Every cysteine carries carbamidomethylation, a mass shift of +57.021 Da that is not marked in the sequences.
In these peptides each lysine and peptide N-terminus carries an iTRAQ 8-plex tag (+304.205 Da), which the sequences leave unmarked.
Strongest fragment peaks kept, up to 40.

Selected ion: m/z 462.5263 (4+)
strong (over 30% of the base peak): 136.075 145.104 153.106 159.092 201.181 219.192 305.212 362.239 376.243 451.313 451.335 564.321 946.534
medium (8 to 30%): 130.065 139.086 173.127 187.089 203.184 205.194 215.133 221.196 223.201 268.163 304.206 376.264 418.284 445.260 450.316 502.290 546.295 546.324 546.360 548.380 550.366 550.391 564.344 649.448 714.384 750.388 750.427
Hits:
1. ASTWLTAYVVK 99%
Molecular formula: C73[13C]14H139N19[15N]2O22
Calculated monoisotopic mass: 1846.0814 Da
Backbone bonds with an ion: 6 of 10
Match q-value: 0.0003
Source protein: Complement C3 (C3, A0ABI8ASK7)
Position in protein: 1075-1085
Observed mass: 1846.076 Da
Order not shown by the fragments: S2-T3, L5-Y8
Fragment matches:
imm Y	136.08
imm W	159.09
intact tag	305.21
b1	376.24
b2-18	445.26
y1	451.31
b3-18	546.32
y2	550.39
b3	564.32
y3	649.45
b4	750.39
b6-18	946.53

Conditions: The material is from Felis catus. Proteolysis: trypsin. Mass spectrometer: TripleTOF 5600.